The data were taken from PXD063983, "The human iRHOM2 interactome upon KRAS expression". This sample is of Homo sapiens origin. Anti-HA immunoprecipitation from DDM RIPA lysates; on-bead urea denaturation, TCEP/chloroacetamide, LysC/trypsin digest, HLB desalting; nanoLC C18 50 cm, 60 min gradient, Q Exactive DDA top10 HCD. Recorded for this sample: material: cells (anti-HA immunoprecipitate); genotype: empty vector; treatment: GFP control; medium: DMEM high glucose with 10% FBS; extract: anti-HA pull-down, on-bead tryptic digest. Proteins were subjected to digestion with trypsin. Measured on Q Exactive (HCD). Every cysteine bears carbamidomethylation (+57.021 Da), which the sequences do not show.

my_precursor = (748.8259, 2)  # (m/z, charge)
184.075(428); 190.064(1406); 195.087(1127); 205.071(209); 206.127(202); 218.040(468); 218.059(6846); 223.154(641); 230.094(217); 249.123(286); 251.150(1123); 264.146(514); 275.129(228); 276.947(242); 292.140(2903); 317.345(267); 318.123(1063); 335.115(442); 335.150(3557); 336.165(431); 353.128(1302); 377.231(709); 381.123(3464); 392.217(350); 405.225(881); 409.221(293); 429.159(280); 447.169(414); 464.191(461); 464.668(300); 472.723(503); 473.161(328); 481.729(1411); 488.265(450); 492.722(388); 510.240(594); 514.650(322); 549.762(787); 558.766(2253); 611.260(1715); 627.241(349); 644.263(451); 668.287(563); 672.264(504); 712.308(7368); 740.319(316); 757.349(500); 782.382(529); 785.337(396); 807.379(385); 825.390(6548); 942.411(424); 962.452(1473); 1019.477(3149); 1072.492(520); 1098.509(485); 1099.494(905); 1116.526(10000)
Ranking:
1. CGYPGHLTFECR	confident, 99%
Molecular formula: C64H93N19O19S2 | Calculated mass: 1495.6337 Da | Matched intensity: 86% | Bond coverage: 9 of 11 | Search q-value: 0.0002 | Species: Homo sapiens | Precursor neutral mass: 1495.637 Da
Assignments: 190.064 is a2+ | 195.087 is internal GH | 218.059 is b2+ | 223.154 is internal HL-CO | 249.123 is internal TF | 251.150 is internal HL | 292.140 is internal PGH | 318.123 is y2-NH3+ | 335.150 is y2+ | 353.128 is a3+ | 381.123 is b3+ | 405.225 is internal PGHL | 409.221 is internal GHLT | 447.169 is y3-NH3+ | 464.191 is y3+ | 472.723 is y7-H2O++ | 481.729 is y7++ | 510.240 is y8++ | 549.762 is y9-H2O++ | 558.766 is y9++ | 611.260 is y4+ | 712.308 is y5+ | 757.349 is a7+ | 785.337 is b7+ | 807.379 is y6-H2O+ | 825.390 is y6+ | 962.452 is y7+ | 1019.477 is y8+ | 1098.509 is y9-H2O+ | 1099.494 is y9-NH3+ | 1116.526 is y9+